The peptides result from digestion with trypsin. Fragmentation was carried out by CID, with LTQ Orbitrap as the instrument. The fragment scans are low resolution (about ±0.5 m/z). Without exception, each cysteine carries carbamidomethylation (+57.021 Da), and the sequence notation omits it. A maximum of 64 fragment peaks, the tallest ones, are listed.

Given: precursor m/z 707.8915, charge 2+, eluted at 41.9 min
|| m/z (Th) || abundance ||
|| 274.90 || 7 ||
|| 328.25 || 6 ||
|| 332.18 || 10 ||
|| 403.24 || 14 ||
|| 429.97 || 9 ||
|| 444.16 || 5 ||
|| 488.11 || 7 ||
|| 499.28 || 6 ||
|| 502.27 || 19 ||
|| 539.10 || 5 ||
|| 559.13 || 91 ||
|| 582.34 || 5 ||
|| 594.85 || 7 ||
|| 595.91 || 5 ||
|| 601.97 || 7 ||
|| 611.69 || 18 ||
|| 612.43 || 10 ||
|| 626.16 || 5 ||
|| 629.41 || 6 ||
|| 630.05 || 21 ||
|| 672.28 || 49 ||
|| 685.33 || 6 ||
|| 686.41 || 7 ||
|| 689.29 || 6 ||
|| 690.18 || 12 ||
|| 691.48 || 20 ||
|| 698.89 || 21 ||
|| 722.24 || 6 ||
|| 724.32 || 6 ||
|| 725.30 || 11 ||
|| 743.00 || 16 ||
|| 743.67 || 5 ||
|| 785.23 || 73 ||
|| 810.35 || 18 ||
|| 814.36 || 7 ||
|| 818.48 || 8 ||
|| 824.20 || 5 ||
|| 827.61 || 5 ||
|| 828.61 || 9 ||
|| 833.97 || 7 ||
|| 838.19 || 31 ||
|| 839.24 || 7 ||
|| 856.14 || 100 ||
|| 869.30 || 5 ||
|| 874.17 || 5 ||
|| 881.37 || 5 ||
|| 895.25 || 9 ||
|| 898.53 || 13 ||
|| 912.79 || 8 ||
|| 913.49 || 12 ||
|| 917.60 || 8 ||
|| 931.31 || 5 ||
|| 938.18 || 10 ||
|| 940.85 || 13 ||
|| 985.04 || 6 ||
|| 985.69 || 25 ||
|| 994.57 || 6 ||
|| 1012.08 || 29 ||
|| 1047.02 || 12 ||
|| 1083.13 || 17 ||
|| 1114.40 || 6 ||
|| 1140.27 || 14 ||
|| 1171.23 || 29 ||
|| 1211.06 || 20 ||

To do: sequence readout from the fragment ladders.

In neutral form, the 2+ precursor at m/z 707.8915 has a mass of 1413.768 Da.

We read the y series from the C-terminus, starting from water plus a proton (19.018):
y(n) 274.90: +255.88 = a gap consistent with K/Q + K/Q
y(n) 332.18: +57.28 = G
y(n) 403.24: +71.06 = A
y(n) 502.27: +99.03 = V
y(n) 559.13: +56.86 = G
y(n) 672.28: +113.15 = L/I
y(n) 785.23: +112.95 = L/I
y(n) 898.53: +113.30 = L/I
y(n) 1114.40: +215.87 = a gap consistent with D + T, or E + S
y(n) 1171.23: +56.83 = G
From the last y ion to the intact peptide (MH+): 243.55 = a gap consistent with D + K/Q, or E + N, or G + W, or R + S

We read the b series from the N-terminus, starting from a proton (1.007):
b(n) 429.97: +428.96 = residues left unassigned
b(n) 630.05: +200.08 = a gap consistent with A + E, or L/I + S, or T + V
b(n) 743.00: +112.95 = L/I
b(n) 856.14: +113.14 = L/I
b(n) 913.49: +57.35 = G
b(n) 1012.08: +98.59 = V
b(n) 1083.13: +71.05 = A
b(n) 1140.27: +57.14 = G
(MH+ - H2O) less the final b ion: 256.50 = a gap consistent with K/Q + K/Q

Given the precursor mass, the b ion at 429.97 and the y ion at 1114.40 break bonds that are 128.59 apart: E
Given the precursor mass, the b ion at 429.97 and the y ion at 898.53 break bonds that are 87.28 apart: S

Putting the steps together: <gap 243.55>GESLLLGVAG<gap 255.88>. This is not a full sequence. Read L as L or I.

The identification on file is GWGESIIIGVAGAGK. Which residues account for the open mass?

GW weighs 243.101, for the gap of 243.55.
AGK weighs 256.154, for the gap of 255.88.
Whole peptide: calculated 1413.762 Da, measured 1413.768.

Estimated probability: 0.99
Peak identities:
y3+	274.90
y4+	332.18
y5+	403.24
y6+	502.27
y7+	559.13
y8+	672.28
y9+	785.23
y10+	898.53
y12+	1114.40
y13+	1171.23
b4+	429.97
b6+	630.05
b7+	743.00
b8+	856.14
b9+	913.49
b10+	1012.08
b11+	1083.13
b12+	1140.27
y10-NH3+	881.37
b8-H2O+	838.19
b9-H2O+	895.25
a6+	601.97
prec-H2O++	698.89
b8-H2O+ isotope	839.24